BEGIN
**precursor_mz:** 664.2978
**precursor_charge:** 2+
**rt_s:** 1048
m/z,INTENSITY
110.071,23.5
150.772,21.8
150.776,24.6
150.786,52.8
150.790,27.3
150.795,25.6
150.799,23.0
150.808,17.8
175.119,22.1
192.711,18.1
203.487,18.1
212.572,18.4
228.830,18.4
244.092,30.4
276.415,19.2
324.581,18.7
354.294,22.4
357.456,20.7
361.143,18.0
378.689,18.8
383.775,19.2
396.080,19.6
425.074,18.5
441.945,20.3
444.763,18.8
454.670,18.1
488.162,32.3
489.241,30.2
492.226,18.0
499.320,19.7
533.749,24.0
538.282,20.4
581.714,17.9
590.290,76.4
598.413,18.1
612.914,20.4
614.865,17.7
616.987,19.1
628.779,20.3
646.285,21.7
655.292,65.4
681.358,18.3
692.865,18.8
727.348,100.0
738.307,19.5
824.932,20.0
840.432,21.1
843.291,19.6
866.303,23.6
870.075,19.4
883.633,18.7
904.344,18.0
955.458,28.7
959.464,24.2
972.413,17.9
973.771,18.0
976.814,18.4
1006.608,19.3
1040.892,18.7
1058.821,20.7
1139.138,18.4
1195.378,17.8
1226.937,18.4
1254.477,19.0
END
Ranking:
1) AGDEDIHTANER (0.99)
Monoisotopic mass: 1326.5800 Da
Precursor mass error: +0.8 ppm
Cleavages seen: 8 of 11
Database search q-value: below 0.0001
Order not shown by the fragments: G2-D3, A9-E11
Assignments: 727.348 y6; 590.290 y5; 655.292 parent-18^2; 488.162 b5; 244.092 b3; 489.241 y4; 955.458 y8; 533.749 y9-18^2; 110.071 imm. H; 175.119 y1; 840.432 y7; 628.779 y11^2; 738.307 b7

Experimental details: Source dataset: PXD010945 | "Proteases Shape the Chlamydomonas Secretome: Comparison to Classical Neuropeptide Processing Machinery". The sample comes from Chlamydomonas reinhardtii. The sample: material: soluble secretome of mating gametes; extract: SDS-PAGE gel slice, tryptic digest. Digestion: trypsin. Measurements were performed with Orbitrap Fusion as the instrument.